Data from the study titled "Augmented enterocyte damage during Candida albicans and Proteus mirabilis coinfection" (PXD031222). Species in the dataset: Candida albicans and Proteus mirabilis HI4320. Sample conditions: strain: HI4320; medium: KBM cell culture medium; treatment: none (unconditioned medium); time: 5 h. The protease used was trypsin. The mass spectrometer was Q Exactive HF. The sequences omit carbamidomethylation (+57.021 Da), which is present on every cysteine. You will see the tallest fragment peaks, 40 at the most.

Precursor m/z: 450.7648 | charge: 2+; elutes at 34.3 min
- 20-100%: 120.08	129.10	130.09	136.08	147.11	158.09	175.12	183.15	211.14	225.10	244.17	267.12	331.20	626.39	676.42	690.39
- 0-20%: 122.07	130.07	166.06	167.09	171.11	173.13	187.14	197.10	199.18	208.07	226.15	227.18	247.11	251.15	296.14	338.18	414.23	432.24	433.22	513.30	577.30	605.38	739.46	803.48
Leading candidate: PLIVM[+15.9949]SPK
Reliability: 99%
Next best: n/a
Mass error: +0.0 ppm
Bonds covered: 5 of 7
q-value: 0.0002
From protein: 2-oxoglutarate dehydrogenase E1 component (sucA, B4ESQ9)
Species: Proteus mirabilis
Precursor neutral mass: 899.515 Da
Identified fragments: 129.10 [y1-H2O] | 130.09 [y1-NH3] | 147.11 [y1] | 183.15 [a2] | 211.14 [b2] | 226.15 [y2-H2O] | 244.17 [y2] | 331.20 [y3] | 414.23 [y4-CH4SO] | 513.30 [y5-CH4SO] | 577.30 [y5] | 626.39 [y6-CH4SO] | 690.39 [y6]